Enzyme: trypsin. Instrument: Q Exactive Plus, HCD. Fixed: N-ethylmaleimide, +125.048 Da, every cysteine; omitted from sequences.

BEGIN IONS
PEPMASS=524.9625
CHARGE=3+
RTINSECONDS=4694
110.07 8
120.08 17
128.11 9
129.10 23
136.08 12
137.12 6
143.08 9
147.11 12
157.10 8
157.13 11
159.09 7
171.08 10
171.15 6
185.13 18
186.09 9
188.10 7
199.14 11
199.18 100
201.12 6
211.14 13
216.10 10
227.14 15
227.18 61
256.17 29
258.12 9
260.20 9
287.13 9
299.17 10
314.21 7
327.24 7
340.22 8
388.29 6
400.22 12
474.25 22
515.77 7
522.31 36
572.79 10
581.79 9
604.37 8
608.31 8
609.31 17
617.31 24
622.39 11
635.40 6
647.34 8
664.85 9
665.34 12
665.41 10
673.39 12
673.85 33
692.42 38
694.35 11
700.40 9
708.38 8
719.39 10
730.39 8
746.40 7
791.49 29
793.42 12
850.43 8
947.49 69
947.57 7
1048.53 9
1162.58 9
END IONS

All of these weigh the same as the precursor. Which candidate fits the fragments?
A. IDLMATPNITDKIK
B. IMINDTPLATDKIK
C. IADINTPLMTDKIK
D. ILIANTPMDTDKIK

Candidate D, ILIANTPMDTDKIK. Matched b and y ions by option: 5 for A, 5 for B, 6 for C and 15 for D.

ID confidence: near certain
Peak annotations:
* 147.11 = y1
* 260.20 = y2
* 388.29 = y3
* 604.37 = y5
* 719.39 = y6
* 850.43 = y7
* 947.49 = y8
* 474.25 = y8^2+
* 1048.53 = y9
* 1162.58 = y10
* 581.79 = y10^2+
* 617.31 = y11^2+
* 673.85 = y12^2+
* 730.39 = y13^2+
* 227.18 = b2
* 129.10 = y1-H2O
* 515.77 = y9-H2O^2+
* 572.79 = y10-H2O^2+
* 608.31 = y11-H2O^2+
* 664.85 = y12-H2O^2+
* 665.34 = y12-NH3^2+
* 199.18 = a2
* 157.13 = int. IA-CO
* 185.13 = int. IA
* 186.09 = int. AN
* 188.10 = int. NT-CO
* 216.10 = int. NT
* 287.13 = int. ANT
* 299.17 = int. IAN
* 400.22 = int. IANT